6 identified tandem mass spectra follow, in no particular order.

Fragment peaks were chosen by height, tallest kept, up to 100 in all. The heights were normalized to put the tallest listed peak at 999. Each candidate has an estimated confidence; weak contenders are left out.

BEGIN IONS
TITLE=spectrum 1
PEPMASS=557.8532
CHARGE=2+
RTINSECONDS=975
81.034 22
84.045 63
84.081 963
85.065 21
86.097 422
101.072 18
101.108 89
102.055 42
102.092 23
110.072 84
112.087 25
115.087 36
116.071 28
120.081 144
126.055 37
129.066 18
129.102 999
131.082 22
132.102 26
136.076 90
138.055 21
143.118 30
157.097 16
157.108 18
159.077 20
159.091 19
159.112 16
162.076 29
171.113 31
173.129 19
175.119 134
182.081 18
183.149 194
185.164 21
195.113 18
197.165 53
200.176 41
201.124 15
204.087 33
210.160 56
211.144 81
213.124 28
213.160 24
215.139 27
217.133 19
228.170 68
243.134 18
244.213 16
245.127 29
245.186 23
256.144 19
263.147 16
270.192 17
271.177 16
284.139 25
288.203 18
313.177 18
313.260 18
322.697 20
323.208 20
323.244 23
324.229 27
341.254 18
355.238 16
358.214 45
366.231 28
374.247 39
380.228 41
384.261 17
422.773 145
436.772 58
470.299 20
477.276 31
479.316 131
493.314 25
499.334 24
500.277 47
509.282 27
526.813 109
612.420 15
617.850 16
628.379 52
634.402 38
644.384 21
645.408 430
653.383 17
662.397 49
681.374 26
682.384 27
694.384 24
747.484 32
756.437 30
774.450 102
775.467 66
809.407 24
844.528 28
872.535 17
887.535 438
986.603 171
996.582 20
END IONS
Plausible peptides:
  KVLEPFLLR (confidence 0.99)
Chemical formula: C54H91N13O12
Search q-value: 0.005
Measured neutral mass: 1113.692 Da
Assigned peaks: imm E-H2O = 84.05 | imm K-NH3 = 84.08 | imm L/I = 86.10 | a1 = 101.11 | imm E = 102.06 | imm R-NH3 = 112.09 | imm F = 120.08 | y1-H2O = 157.11 | y1 = 175.12 | a2 = 200.18 | b2-H2O = 210.16 | b2-NH3 = 211.14 | b2 = 228.17 | y2-H2O = 270.19 | y2-NH3 = 271.18 | y2 = 288.20 | a3 = 313.26 | y5++ = 323.21 | b3-H2O = 323.24 | b3-NH3 = 324.23 | b3 = 341.25 | int PFL = 358.21 | y3-NH3 = 384.26 | b4 = 470.30 | y5-NH3 = 628.38 | y5 = 645.41 | y6-H2O = 756.44 | y6 = 774.45 | y7 = 887.54 | y8 = 986.60

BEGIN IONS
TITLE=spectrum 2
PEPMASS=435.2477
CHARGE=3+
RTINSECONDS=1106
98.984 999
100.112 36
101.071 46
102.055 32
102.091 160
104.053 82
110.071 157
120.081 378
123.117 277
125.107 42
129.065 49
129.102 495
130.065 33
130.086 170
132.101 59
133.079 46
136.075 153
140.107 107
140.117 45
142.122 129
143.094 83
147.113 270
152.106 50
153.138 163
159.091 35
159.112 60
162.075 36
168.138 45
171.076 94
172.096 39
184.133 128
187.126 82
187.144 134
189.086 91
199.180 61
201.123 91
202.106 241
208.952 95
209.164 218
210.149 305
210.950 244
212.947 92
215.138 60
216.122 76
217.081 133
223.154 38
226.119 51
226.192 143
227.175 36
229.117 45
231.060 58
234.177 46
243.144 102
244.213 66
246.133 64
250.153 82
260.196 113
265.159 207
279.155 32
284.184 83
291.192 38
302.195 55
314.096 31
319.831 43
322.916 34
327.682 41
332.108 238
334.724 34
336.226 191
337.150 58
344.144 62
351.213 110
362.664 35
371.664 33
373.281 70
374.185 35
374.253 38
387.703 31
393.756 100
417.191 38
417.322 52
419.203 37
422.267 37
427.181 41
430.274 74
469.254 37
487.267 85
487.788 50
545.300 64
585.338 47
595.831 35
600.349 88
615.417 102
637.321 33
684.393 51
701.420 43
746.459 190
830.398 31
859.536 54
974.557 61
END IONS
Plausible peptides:
  LTDDLMNKLLK (confidence 0.99)
Chemical formula: C57H102N14O18S
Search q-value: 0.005
Measured neutral mass: 1302.721 Da
Assigned peaks: imm M = 104.05 | y1-H2O = 129.10 | y1-NH3 = 130.09 | y1 = 147.11 | y3++ = 187.14 | b2 = 215.14 | y2 = 260.20 | y3 = 373.28 | b4-H2O = 427.18 | y7++ = 430.27 | y8++ = 487.79 | y9++ = 545.30 | y10++ = 595.83 | y5 = 615.42 | y6 = 746.46 | y7 = 859.54

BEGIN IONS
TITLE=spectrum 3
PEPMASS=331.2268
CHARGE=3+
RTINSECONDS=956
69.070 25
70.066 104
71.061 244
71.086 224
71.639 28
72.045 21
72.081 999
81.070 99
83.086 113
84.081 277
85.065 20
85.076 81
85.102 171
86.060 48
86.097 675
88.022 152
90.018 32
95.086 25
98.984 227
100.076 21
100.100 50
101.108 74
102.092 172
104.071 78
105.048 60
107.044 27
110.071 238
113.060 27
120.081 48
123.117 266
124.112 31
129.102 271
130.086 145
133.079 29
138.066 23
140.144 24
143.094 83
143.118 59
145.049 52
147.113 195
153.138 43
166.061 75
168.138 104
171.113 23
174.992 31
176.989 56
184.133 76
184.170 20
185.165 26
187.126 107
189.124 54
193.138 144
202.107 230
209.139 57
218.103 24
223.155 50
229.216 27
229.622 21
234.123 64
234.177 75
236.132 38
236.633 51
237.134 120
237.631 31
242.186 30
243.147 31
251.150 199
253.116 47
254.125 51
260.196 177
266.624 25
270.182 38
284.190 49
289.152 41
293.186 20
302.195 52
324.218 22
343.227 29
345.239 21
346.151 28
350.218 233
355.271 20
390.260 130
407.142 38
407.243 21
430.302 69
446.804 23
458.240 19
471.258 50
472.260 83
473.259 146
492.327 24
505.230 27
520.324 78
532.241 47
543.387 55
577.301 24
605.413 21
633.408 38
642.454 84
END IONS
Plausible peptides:
  VLHVLGILK (confidence 0.99)
Chemical formula: C48H86N12O10
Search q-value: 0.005
Measured neutral mass: 990.659 Da
Assigned peaks: imm V = 72.08 | imm K-NH3 = 84.08 | imm L/I = 86.10 | imm K = 101.11 | imm H = 110.07 | y1-H2O = 129.10 | y1-NH3 = 130.09 | y1 = 147.11 | a2 = 185.17 | y2-H2O = 242.19 | y2 = 260.20 | int VLG = 270.18 | b3 = 350.22 | y3-H2O = 355.27 | y7++ = 390.26 | int HVLG = 407.24 | y4 = 430.30 | y8++ = 446.80 | y5 = 543.39 | y6 = 642.45

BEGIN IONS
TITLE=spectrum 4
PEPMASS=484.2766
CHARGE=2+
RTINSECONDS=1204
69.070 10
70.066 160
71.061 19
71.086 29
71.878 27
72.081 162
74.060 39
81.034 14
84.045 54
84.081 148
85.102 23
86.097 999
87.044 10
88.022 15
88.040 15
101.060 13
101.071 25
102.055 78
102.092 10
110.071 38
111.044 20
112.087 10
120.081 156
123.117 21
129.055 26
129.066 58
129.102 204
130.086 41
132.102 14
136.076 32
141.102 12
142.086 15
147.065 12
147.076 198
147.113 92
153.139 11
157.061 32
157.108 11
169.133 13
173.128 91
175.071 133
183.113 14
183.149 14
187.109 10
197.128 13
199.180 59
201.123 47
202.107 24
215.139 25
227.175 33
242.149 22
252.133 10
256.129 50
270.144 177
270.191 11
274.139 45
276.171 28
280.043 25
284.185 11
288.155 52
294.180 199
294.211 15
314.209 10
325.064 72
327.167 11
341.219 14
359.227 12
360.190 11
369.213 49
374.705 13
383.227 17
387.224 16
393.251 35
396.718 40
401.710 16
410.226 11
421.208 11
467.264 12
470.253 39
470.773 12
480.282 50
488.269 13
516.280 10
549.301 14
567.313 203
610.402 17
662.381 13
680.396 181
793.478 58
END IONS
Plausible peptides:
  SSLLSSVFK (confidence 0.99)
Chemical formula: C44H74N10O14
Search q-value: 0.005
Measured neutral mass: 966.539 Da
Assigned peaks: imm V = 72.08 | imm K-NH3 = 84.08 | imm L/I = 86.10 | imm F = 120.08 | y1-H2O = 129.10 | y1-NH3 = 130.09 | a2 = 147.08 | y1 = 147.11 | b2-H2O = 157.06 | int SL-CO = 173.13 | b2 = 175.07 | int SL-H2O = 183.11 | int SV = 187.11 | int LL-CO = 199.18 | int SL = 201.12 | int LL = 227.18 | int SSV-H2O = 256.13 | b3-H2O = 270.14 | int SSV = 274.14 | y2-H2O = 276.17 | b3 = 288.16 | y2 = 294.18 | int SLL = 314.21 | b4-H2O = 383.23 | int LSSV = 387.22 | y3 = 393.25 | int SSVF = 421.21 | y4 = 480.28 | b5 = 488.27 | y5-H2O = 549.30 | y5 = 567.31 | y6-H2O = 662.38 | y6 = 680.40 | y7 = 793.48

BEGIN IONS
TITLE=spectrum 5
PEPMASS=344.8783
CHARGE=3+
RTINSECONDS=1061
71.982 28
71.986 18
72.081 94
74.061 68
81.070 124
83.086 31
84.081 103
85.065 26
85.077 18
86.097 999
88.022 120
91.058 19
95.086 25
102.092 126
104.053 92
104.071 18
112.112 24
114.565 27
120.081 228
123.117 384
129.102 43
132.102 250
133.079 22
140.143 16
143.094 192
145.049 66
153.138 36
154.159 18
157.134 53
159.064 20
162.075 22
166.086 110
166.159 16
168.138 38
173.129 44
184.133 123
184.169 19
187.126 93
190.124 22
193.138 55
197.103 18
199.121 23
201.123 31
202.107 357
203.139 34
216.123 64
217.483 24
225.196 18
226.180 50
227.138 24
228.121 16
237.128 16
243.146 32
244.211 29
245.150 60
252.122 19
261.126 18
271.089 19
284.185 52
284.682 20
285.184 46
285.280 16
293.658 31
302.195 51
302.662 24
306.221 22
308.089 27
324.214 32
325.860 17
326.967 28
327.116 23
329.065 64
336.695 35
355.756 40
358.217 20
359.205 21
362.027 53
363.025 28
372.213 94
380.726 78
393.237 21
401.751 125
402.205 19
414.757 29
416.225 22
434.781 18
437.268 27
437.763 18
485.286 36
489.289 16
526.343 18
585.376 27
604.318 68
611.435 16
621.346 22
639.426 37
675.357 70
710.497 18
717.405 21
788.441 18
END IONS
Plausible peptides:
  GRFKDILAL (confidence 0.95)
Chemical formula: C48H81N13O12
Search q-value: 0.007
Measured neutral mass: 1031.613 Da
Assigned peaks: imm K-NH3 = 84.08 | imm L/I = 86.10 | imm F = 120.08 | y1 = 132.10 | b2-NH3 = 197.10 | y2 = 203.14 | b4++ = 245.15 | b5-H2O++ = 293.66 | b5++ = 302.66 | b6++ = 359.21 | b4 = 489.29 | b5 = 604.32 | b6 = 717.41

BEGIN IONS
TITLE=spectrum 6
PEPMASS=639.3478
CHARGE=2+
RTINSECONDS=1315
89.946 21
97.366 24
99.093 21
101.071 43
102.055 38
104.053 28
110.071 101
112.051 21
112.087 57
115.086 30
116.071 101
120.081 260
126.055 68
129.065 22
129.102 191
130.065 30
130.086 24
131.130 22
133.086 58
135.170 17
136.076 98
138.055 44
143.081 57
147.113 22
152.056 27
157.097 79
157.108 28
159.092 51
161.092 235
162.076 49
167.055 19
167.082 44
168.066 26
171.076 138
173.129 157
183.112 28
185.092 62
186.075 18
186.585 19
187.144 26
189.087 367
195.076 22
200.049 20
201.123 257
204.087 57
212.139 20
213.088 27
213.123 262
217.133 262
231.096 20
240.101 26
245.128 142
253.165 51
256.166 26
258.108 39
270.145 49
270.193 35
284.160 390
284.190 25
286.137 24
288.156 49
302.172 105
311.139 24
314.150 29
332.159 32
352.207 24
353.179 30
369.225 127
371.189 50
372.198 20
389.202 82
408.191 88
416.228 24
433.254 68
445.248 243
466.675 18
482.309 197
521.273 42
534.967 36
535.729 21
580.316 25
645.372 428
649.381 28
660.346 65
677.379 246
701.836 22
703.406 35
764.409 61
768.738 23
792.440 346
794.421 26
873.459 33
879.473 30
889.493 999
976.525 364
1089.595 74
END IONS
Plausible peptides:
  TSLSPFYLRPP (confidence 0.99)
Chemical formula: C61H92N14O16
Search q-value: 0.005
Measured neutral mass: 1276.681 Da
Assigned peaks: imm R-NH3 = 112.09 | y1 = 116.07 | imm F = 120.08 | imm Y = 136.08 | int SP-CO = 157.10 | a2 = 161.09 | int SP-H2O = 167.08 | b2-H2O = 171.08 | int SL-CO = 173.13 | int SL-H2O = 183.11 | int SP = 185.09 | b2 = 189.09 | int SL = 201.12 | y2 = 213.12 | int PF-CO = 217.13 | int PF = 245.13 | int SLS-H2O = 270.15 | int LR = 270.19 | b3-H2O = 284.16 | int SLS = 288.16 | b3 = 302.17 | int FY = 311.14 | int SPF-H2O = 314.15 | int SPF = 332.16 | y3 = 369.23 | b4-H2O = 371.19 | b4 = 389.20 | int PFY = 408.19 | int YLR = 433.25 | y7++ = 445.25 | y4 = 482.31 | int PFYL = 521.27 | y10-NH3++ = 580.32 | y5 = 645.37 | int PFYLR = 677.38 | y6 = 792.44 | y7 = 889.49 | y8 = 976.53

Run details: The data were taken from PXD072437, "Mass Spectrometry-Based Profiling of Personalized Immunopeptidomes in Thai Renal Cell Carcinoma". Organism(s): Homo sapiens. Tissue pulverised and lysed; HLA class I complexes immunopurified with W6/32 antibody on Protein G; peptides eluted in 10% acetic acid; offline RP-HPLC into 11 pooled fractions; nano LC-MS/MS on Q Exactive, label-free. Digestion: none; peptides measured without protease treatment. Note that the instrument was Q Exactive HF.